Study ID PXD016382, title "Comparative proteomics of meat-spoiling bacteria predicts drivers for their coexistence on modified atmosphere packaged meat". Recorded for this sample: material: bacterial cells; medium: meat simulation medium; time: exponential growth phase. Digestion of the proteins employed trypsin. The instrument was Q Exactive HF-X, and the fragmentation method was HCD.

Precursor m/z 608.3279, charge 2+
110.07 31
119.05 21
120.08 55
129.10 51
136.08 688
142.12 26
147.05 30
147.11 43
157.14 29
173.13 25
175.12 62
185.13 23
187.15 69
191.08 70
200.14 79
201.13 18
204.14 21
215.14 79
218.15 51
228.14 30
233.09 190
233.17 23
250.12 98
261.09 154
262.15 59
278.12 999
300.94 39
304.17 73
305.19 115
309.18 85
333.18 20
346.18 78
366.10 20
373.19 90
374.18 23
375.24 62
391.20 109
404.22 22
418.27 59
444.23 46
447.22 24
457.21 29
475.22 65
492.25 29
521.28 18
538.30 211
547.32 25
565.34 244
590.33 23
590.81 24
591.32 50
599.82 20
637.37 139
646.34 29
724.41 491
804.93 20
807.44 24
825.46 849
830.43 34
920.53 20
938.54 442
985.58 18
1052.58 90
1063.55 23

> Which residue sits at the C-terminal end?
Arginine (R)

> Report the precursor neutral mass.
Subtract 1.00728 from the m/z and multiply the result by 2: 1214.641 Da.

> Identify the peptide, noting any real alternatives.
1. YNITSVYLSR, very strong, 99%

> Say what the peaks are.
imm Y	136.08
internal LS-CO	173.13
y1	175.12
internal IT-CO	187.15
internal NI-CO	200.14
internal LS	201.13
internal IT	215.14
internal NI	228.14
a2	250.12
b2-NH3	261.09
y2	262.15
b2	278.12
b3-H2O	373.19
b3-NH3	374.18
y3	375.24
b3	391.20
b4-NH3	475.22
b4	492.25
y4-NH3	521.28
y4	538.30
parent-NH3²⁺	599.82
y5	637.37
y6	724.41
y7-H2O	807.44
y7	825.46
y8-H2O	920.53
y8	938.54
y9	1052.58

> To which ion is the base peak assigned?
m/z 278.12 is labelled b2, which refers to the first 2 residues (YN), charge 1+.

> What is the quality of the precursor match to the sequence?
Theoretical m/z 608.3220; mass error +9.6 ppm.

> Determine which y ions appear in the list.
y1, y2, y3, y4, y5, y6, y7, y8 and y9.